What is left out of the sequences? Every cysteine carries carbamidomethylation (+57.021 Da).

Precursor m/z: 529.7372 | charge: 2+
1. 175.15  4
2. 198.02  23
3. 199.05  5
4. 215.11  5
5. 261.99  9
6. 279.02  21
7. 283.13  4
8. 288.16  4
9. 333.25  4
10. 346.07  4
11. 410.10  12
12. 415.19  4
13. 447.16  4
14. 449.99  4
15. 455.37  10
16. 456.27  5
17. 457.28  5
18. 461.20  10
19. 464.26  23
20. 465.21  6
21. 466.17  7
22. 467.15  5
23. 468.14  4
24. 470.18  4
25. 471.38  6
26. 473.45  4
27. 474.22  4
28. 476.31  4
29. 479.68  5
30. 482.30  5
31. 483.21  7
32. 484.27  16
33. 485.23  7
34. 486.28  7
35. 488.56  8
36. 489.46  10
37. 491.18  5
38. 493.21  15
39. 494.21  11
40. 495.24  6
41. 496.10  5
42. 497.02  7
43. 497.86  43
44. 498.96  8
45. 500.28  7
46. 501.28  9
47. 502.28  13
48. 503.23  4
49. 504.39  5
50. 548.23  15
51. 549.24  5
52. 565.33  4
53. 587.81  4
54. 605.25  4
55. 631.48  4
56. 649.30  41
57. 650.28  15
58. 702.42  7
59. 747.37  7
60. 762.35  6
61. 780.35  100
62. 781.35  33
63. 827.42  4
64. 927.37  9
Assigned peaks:
y3 +SVK: 333.25
y5 +GA: 461.20
y6 +S: 548.23
y7 +T: 649.30
y8 +M: 780.35
y9 +M[+15.9949]: 927.37
y9++: 464.26
b2 +MM[+15.9949]: 279.02
b3 +M: 410.10
y8-H2O: 762.35
y9-H2O++: 455.37
b2-NH3: 261.99
b4-H2O: 493.21
a4: 483.21
y6 isotope: 549.24
y7 isotope: 650.28
y8 isotope: 781.35
Plausible peptides:
1) MM[+15.9949]MTSGASVK 0.95
Modifications: oxidation on M2; Formula: C41H75N11O15S3; Calculated monoisotopic mass: 1057.4606 Da; Error: -0.7 ppm; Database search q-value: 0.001; Species: Trypanosoma cruzi; Residues the ladder does not order: G6-A7, S8-K10

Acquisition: Sampled organism(s): Trypanosoma cruzi Dm28c. Recorded for this sample: strain: Dm28c; genotype: wild type. Digest: trypsin. Which instrument? LTQ Orbitrap XL ETD. Fragment tolerance: 0.5 m/z.